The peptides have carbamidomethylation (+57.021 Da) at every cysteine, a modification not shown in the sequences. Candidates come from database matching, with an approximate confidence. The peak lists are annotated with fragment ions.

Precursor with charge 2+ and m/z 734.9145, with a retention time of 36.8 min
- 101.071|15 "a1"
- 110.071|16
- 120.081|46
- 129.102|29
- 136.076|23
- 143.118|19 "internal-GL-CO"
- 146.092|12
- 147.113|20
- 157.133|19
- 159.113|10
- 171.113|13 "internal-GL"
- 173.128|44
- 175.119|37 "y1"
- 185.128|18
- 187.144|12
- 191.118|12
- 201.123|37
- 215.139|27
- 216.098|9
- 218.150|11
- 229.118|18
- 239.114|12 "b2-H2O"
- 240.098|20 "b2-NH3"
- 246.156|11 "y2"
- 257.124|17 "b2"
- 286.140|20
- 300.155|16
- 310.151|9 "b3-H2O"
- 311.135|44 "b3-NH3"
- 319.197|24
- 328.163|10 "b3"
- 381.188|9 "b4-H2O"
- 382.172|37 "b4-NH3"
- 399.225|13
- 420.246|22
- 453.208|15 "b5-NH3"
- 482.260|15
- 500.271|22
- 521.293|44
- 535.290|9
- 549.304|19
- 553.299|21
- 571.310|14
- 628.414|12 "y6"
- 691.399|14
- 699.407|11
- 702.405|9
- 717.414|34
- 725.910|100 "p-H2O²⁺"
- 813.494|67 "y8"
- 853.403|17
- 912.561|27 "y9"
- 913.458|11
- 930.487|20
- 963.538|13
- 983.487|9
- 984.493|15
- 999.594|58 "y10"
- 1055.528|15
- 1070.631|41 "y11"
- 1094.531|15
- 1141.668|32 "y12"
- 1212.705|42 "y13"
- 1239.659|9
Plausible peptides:
1) QQAAASVGQGLLVAR, probability 99%
Elemental formula: C62H109N21O20; Calculated monoisotopic mass: 1467.8158 Da; Precursor error: -0.9 ppm; Intensity explained: 45%; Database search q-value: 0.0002; From protein: Glutamate 5-kinase (proB, A0A8G1ZPR0); Protein positions: 73-87

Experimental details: Proteolysis was carried out with trypsin. Tandem mass spectra were obtained on Orbitrap Exploris 480 by means of HCD fragmentation.